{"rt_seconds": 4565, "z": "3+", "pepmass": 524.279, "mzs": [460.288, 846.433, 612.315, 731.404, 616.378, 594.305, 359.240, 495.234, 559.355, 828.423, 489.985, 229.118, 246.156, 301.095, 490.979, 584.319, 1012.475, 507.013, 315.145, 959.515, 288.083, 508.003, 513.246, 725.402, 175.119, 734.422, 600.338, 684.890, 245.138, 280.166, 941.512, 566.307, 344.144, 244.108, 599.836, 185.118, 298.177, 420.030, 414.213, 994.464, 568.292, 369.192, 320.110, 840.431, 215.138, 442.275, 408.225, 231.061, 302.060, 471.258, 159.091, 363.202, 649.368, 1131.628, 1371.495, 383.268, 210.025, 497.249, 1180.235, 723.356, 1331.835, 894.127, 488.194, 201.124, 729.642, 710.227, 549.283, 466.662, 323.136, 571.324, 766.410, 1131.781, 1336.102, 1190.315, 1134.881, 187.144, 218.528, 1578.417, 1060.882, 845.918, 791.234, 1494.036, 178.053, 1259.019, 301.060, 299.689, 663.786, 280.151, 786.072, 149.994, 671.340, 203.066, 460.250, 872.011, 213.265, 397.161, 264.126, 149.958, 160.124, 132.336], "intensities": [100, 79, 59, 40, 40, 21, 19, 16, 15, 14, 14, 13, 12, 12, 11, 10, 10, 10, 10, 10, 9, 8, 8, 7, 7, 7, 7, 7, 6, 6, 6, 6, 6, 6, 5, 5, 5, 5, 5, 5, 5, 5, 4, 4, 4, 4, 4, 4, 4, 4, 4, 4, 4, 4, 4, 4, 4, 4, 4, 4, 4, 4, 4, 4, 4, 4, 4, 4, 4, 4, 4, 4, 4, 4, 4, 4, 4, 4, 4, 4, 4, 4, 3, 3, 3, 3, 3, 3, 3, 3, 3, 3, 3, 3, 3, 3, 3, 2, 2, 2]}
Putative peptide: WGAPTVIDDGVTIAR, probability 95%
Modifications: none; Formula: C70H111N19O22; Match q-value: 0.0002; Organism: Dehalococcoides mccartyi; Observed mass: 1569.815 Da; Residues whose order the peaks leave open: W1-G2, P4-T5
Peak assignments: Imm-W at 159.091, y1 at 175.119, int. TI-28 at 187.144, int. TV at 201.124, int. DD-28 at 203.066, int. TI at 215.138, int. ID at 229.118, int. DD at 231.061, b2 at 244.108, y2 at 246.156, int. PTV-18 at 280.166, int. DDG at 288.083, int. PTV at 298.177, y6-18^2+ at 299.689, b3 at 315.145, int. IDD at 344.144, y3 at 359.240, y4-18 at 442.275, y4 at 460.288, y9-18^2+ at 471.258, b5-18 at 495.234, b5 at 513.246, y5 at 559.355, a6 at 584.319, b6-18 at 594.305, b6 at 612.315, y6 at 616.378, b7 at 725.402, y7 at 731.404, y8-18 at 828.423, b8 at 840.431, y8 at 846.433, y9-18 at 941.512, y9 at 959.515, b10-18 at 994.464, b10 at 1012.475

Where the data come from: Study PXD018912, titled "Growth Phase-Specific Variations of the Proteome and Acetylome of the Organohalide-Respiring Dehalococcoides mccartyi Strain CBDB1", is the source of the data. The biological material was derived from Dehalococcoides mccartyi CBDB1. Sample conditions: strain: CBDB1; material: cells; medium: carbonate-buffered synthetic medium with acetate, hydrogen and 1,2,3-trichlorobenzene. Cleavage enzyme: trypsin.